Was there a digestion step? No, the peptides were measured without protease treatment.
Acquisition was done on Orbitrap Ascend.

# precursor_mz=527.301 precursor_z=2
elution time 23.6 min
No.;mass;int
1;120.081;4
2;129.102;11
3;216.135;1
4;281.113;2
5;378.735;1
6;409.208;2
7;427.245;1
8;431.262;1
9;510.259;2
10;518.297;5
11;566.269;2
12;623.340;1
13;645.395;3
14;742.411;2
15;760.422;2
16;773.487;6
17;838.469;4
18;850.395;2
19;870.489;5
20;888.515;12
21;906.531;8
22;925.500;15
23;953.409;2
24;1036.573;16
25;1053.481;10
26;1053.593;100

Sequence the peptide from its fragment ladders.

The precursor at m/z 527.301 with charge 2+ has a neutral mass of 1052.587 Da.

y series, read from the C-terminus, starting from water plus a proton (19.018):
y2 281.113: +262.095 = possibly D + F, or M + M (order not shown)
y3 409.208: +128.095 = K
y4 510.259: +101.051 = T
y5 623.340: +113.081 = L/I
y7 838.469: +215.129 = possibly K + S (order not shown)
y8 925.500: +87.031 = S
From the end of the y ladder to the whole peptide (MH+): 128.09 = K

b ions, from the N-terminus, starting at a proton (1.007):
b2 216.135: +215.128 = possibly K + S (order not shown)
b4 431.262: +215.127 = possibly K + S (order not shown)
b6 645.395: +214.133 = possibly L/I + T (order not shown)
b7 773.487: +128.092 = K
b8 888.515: +115.028 = D
MH+ minus water minus the last b ion: 147.07 = F

Combined: KS[215.127 Da]LTKDF. These steps give only the mass of each gap. Read L as L or I.

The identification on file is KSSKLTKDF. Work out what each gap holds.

Gap 215.127 -> SK (215.127)
Its calculated mass is 1052.587 Da, and the precursor gives 1052.587.

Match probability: 99%
Peaks accounted for:
281.113: y2
409.208: y3
510.259: y4
623.340: y5
838.469: y7
925.500: y8
216.135: b2
431.262: b4
645.395: b6
773.487: b7
888.515: b8
378.735: b7-NH3^2
518.297: p-H2O^2
1053.593: p
120.081: imm(F)